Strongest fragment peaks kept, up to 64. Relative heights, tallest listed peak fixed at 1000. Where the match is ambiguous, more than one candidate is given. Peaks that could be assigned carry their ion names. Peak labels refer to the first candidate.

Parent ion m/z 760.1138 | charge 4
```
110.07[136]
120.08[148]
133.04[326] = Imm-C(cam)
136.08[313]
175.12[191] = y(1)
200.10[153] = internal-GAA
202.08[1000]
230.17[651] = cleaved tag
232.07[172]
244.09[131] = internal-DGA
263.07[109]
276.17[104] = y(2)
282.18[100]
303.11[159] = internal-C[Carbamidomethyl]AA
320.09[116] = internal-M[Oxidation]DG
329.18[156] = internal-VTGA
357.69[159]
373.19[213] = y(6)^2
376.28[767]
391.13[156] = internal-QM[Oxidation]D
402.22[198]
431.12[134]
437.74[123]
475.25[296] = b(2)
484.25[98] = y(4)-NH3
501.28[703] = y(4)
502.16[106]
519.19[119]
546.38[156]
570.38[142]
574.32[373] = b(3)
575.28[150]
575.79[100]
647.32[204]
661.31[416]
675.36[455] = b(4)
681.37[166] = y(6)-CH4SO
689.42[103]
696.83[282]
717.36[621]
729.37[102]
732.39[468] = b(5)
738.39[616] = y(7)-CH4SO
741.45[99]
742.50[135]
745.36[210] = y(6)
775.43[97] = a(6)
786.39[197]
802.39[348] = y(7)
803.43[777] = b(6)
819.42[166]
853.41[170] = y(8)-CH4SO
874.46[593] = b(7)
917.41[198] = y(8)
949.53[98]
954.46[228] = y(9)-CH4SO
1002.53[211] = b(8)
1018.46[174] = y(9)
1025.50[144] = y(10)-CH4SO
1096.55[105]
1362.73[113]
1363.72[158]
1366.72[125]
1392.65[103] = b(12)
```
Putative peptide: [TMT6plex]-NMVTGAAQM[Oxidation]DGAILVC[Carbamidomethyl]AATDGPM[Oxidation]PQTR, near certain
Modified residues: a TMT 6/10/11-plex tag on the N-terminus, oxidation on M9, carbamidomethylation on C16 and oxidation on M23
Elemental formula: C121[13C]4H210N35[15N]O43S4
Theoretical neutral mass: 3036.4340 Da
Intensity explained: 55%
Cleavages seen: 15 of 26
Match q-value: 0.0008
Observed mass: 3036.426 Da
Stretches of unproven order: N1-M2, M9-A12, I13-A18, P22-M23, P24-Q25

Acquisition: The analysed material came from Chryseobacterium sp. P567. The sample: strain: WX1; material: cells; time: 24 h; medium: doxycycline degradation medium. Digest: trypsin. Spectra were acquired by HCD fragmentation; the instrument was Orbitrap Exploris 480.